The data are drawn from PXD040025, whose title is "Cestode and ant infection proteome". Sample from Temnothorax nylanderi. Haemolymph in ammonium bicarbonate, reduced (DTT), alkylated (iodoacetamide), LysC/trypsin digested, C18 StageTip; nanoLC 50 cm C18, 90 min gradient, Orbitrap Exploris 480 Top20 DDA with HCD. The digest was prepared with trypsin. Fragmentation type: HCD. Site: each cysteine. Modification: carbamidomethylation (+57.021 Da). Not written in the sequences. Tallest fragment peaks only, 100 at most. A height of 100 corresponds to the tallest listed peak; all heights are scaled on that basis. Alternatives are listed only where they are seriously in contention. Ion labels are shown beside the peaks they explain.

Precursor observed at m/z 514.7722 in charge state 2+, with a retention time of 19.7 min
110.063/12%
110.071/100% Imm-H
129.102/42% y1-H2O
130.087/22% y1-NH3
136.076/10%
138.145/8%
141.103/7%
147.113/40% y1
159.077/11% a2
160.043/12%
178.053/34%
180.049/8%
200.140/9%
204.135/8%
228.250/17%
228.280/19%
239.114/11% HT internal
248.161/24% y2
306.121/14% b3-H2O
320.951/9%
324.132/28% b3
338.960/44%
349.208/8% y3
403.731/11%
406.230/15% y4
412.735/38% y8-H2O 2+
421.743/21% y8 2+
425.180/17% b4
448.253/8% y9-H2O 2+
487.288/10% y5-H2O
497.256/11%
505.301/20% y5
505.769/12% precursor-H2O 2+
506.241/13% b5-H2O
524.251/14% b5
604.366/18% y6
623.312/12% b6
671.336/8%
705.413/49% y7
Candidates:
1. DAHTVVGTTK [99%]
Formula: C43H73N13O16
Calculated monoisotopic mass: 1027.5298 Da
Precursor mass error: +0.0 ppm
Bond coverage: 8 of 9